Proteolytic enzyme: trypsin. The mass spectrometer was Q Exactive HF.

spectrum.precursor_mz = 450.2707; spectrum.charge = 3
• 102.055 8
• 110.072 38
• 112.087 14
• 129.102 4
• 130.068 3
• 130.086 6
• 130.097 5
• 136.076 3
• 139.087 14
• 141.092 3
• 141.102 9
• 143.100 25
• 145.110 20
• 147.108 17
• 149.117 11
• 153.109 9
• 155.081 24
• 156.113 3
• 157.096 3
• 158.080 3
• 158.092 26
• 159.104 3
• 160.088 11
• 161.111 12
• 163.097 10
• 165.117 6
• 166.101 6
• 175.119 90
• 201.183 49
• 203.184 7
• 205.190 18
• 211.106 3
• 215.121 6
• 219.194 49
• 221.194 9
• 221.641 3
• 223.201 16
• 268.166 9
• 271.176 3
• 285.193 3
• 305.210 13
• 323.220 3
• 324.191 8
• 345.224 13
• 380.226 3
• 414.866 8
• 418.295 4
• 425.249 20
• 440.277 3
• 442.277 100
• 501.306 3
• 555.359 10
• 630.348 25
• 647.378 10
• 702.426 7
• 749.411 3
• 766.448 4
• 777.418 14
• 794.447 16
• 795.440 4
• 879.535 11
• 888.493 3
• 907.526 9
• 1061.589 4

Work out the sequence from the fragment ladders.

The precursor ion (m/z 450.2707, charge 3+) has a neutral mass of 1347.790 Da.

Here is the y series, read from the C-terminus and starting from water plus a proton (19.018):
y1 175.119: +156.101 = R
y3 345.224: +170.105 = possibly A + V, or G + L/I
y4 442.277: +97.053 = P
y5 555.359: +113.082 = L/I
y6 702.426: +147.067 = F
y 888.493: +186.067 = possibly W, or A + D, or E + G
Subtract the last y ion from the whole peptide (MH+): 460.30 = R with the terminal +304.21

b series, read from the N-terminus, starting from a proton (1.007):
b 647.378: +646.371 = possibly R + W, after taking off the terminal +304.21
b 794.447: +147.069 = F
b 907.526: +113.079 = L/I
b 1061.589: +154.063 = possibly G + P
MH+ - H2O - last b ion: 269.20 = possibly L/I + R

b 1061.589 plus y 345.224 differs from the neutral mass plus two protons by 57.01 = G
b 1061.589 plus y 175.119 differs from the neutral mass plus two protons by 113.10 = L/I

Putting the steps together: (+304.21)-R[186.067 Da]FLPGLR. This is not a full sequence. Mass does not tell L from I, so L stands for either.

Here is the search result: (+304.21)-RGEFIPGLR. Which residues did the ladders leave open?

186.067 Da is GE, whose residues add up to 186.064.
The whole peptide comes to 1347.793 Da, against 1347.790 measured.

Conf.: 0.99
Labelled peaks: y4 442.277 | y1 175.119 | y1-NH3 158.092 | b3-NH3 630.348 | int(PG) 155.081 | y4-NH3 425.249 | b4 794.447 | R-NH3 immonium 112.087 | b4-NH3 777.418 | cleaved tag 305.210 | y3 345.224 | a5 879.535 | b3 647.378 | y5 555.359 | int(IPG) 268.166 | b5 907.526 | b3(2+) 324.191 | E immonium 102.055 | y6 702.426 | b7 1061.589 | a4 766.448 | y2-NH3 271.176 | b2-NH3 501.306 | y8 888.493 | y4(2+) 221.641